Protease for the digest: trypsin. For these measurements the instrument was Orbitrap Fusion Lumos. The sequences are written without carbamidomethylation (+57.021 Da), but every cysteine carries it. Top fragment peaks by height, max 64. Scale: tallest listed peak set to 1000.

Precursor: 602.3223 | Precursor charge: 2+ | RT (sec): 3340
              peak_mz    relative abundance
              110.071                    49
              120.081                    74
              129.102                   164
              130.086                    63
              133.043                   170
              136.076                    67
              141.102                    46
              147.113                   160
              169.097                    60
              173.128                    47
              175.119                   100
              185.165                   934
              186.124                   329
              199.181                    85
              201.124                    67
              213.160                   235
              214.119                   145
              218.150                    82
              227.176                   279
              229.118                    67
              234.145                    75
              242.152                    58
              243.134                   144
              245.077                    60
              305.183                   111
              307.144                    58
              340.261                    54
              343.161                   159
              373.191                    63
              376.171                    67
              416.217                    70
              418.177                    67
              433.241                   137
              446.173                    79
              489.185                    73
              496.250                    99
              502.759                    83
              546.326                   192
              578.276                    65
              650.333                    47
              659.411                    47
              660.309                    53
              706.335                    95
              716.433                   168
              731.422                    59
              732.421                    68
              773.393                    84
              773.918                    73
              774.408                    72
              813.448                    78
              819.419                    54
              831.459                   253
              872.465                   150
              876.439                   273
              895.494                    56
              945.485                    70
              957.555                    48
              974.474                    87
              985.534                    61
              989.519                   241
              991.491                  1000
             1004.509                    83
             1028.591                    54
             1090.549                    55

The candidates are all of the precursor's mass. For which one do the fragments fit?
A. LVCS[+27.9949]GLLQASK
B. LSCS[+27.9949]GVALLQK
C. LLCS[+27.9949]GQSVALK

It's A: LVCS[+27.9949]GLLQASK.

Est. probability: 0.90
Matched peaks:
y1-H2O	129.102
y1-NH3	130.086
imm(C(cam))	133.043
y1	147.113
a2	185.165
internal LL-CO	199.181
b2	213.160
internal LL	227.176
y2	234.145
internal LQ	242.152
y3	305.183
b3	373.191
y4-NH3	416.217
y4	433.241
internal CS[+27.9949]GL	446.173
y9++	496.250
y5	546.326
y6	659.411
y7	716.433
y8-H2O	813.448
y8	831.459
y9	991.491
y10	1090.549